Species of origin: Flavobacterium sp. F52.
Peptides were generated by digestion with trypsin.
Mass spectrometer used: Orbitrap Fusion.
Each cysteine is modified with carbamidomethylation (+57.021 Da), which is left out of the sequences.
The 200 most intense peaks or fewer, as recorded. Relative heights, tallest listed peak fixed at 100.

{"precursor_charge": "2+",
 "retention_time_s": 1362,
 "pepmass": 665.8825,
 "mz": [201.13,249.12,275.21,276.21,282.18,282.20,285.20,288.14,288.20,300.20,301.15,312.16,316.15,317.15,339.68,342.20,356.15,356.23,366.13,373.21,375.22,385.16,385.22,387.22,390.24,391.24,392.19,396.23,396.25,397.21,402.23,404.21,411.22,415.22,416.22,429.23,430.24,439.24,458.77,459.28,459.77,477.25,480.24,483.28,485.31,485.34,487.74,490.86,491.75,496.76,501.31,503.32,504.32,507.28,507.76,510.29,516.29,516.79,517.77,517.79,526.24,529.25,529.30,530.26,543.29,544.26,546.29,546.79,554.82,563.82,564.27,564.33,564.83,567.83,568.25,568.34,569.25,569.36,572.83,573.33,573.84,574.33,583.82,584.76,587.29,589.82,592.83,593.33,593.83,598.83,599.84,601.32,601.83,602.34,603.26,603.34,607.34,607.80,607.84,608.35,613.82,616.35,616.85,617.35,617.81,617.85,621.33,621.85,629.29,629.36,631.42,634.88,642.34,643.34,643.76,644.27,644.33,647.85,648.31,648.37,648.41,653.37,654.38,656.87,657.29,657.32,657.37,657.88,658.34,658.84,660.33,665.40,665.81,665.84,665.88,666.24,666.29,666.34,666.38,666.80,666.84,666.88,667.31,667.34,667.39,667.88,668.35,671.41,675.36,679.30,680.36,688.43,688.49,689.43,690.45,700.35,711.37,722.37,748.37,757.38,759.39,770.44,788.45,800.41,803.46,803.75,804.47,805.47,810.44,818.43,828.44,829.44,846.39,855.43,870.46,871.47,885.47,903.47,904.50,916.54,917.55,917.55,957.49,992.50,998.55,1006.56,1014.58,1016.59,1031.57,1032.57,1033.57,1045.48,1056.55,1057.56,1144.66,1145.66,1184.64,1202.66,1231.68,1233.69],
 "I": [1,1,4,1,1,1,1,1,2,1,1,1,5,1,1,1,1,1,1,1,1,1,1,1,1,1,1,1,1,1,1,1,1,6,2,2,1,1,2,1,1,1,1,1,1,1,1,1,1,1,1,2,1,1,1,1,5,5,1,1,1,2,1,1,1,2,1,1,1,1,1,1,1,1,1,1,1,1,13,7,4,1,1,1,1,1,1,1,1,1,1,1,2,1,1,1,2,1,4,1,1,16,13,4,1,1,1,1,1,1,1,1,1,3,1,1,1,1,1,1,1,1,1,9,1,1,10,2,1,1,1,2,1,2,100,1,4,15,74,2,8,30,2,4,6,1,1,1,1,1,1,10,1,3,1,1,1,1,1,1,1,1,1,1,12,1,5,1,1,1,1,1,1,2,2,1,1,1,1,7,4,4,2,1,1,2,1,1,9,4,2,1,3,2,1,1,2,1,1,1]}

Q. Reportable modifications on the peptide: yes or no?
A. No modification to report.

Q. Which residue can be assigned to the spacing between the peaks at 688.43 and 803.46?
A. The difference is 115.03, which corresponds to aspartate (D), residue mass 115.03.

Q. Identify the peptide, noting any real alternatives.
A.
1) VSLDLDGKLDKK 99%

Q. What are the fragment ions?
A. {"275.21": "y2", "276.21": "y2 iso1", "282.18": "b3-H2O", "300.20": "b3", "301.15": "int(DGK)", "316.15": "int(SLD)", "317.15": "int(SLD) iso1", "373.21": "y3-NH3", "387.22": "a4", "390.24": "y3", "397.21": "b4-H2O", "402.23": "y7²⁺", "415.22": "b4", "416.22": "b4 iso1", "429.23": "int(SLDL)", "430.24": "int(SLDL) iso1", "458.77": "y8²⁺", "459.28": "y8²⁺ iso1", "485.31": "y4-H2O", "503.32": "y4", "504.32": "y4 iso1", "507.28": "y9-H2O²⁺", "510.29": "b5-H2O", "516.29": "y9²⁺", "516.79": "y9²⁺ iso1", "563.82": "y10-H2O²⁺", "572.83": "y10²⁺", "573.33": "y10²⁺ iso1", "573.84": "y10²⁺ iso2", "583.82": "b11-H2O²⁺", "592.83": "b11²⁺", "593.33": "b11²⁺ iso1", "593.83": "b11²⁺ iso2", "607.34": "y11-H2O²⁺", "607.84": "y11-NH3²⁺", "608.35": "y11-NH3²⁺ iso1", "616.35": "y11²⁺", "616.85": "y11²⁺ iso1", "617.35": "y11²⁺ iso2", "617.85": "y11²⁺ iso3", "631.42": "y5", "643.34": "b6", "656.87": "prec-H2O²⁺", "657.37": "prec-NH3²⁺", "657.88": "prec-NH3²⁺ iso1", "665.88": "prec²⁺", "671.41": "y6-NH3", "688.43": "y6", "689.43": "y6 iso1", "700.35": "b7", "803.46": "y7", "804.47": "y7 iso1", "805.47": "y7 iso2", "810.44": "b8-H2O", "828.44": "b8", "829.44": "b8 iso1", "916.54": "y8", "917.55": "y8 iso1", "1031.57": "y9", "1032.57": "y9 iso1", "1033.57": "y9 iso2", "1056.55": "b10", "1144.66": "y10", "1145.66": "y10 iso1", "1184.64": "b11", "1231.68": "y11"}